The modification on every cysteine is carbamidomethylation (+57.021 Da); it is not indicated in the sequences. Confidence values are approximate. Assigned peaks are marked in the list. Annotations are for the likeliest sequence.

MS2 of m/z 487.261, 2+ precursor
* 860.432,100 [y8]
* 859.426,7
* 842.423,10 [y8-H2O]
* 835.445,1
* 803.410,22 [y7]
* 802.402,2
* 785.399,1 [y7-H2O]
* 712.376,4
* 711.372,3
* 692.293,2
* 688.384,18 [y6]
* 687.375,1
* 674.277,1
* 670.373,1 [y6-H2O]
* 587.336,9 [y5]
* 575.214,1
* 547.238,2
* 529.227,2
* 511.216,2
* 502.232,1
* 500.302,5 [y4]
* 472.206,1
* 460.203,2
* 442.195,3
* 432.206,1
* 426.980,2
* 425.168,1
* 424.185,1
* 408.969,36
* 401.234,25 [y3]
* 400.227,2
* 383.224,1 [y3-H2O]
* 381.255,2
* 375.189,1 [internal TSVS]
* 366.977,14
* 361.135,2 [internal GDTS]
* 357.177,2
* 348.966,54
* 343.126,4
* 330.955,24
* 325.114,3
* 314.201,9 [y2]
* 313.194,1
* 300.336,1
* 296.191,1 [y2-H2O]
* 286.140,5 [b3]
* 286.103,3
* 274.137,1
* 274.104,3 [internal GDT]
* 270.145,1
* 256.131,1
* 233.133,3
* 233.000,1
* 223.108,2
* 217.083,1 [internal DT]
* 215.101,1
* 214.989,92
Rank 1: IGDTSVSYK[+4.0251] (confidence 0.99)
PTMs: a SILAC label on K9
Chemical formula: C42H64[2H]4N10O16
Theoretical neutral mass: 972.5066 Da
Matched intensity: 42%
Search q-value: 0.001
From protein: Lamin-B1 (LMNB1, P20700)
Residues: 475-483
Taxon: Homo sapiens
Precursor neutral mass: 972.507 Da
Residues the ladder does not order: Y8-K9

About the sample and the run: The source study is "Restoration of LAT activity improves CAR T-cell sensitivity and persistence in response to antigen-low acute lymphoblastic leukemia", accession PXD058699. The sample analysed here came from Homo sapiens. Proteolytic enzyme: trypsin. How were the spectra acquired? On Q Exactive HF-X, using HCD.